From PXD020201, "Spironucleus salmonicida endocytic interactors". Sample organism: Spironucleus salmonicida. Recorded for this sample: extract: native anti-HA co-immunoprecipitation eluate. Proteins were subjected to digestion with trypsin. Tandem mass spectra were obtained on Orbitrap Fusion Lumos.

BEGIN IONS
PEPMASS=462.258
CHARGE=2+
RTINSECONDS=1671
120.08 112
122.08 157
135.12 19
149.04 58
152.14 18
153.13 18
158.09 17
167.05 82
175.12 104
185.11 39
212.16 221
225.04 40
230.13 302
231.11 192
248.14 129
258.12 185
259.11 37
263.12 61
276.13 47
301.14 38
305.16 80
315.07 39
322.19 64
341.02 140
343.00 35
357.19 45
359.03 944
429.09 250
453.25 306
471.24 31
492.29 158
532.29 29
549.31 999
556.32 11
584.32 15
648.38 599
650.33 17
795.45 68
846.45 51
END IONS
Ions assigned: F immonium at 120.08 | y(1)-NH3 at 158.09 | y(1) at 175.12 | a(2) at 248.14 | b(2)-H2O at 258.12 | b(2)-NH3 at 259.11 | b(2) at 276.13 | y(2)-NH3 at 305.16 | y(2) at 322.19 | b(3)-H2O at 357.19 | precursor-H2O²⁺ at 453.25 | b(5)-H2O at 471.24 | y(4) at 492.29 | y(5)-NH3 at 532.29 | y(5) at 549.31 | b(6)-H2O at 584.32 | y(6) at 648.38 | y(7) at 795.45
ID: QFVGGIFR
Posterior probability: 0.99
Monoisotopic mass: 922.5025 Da
Neutral mass: 922.501 Da
Residues the ladder does not order: G5-I6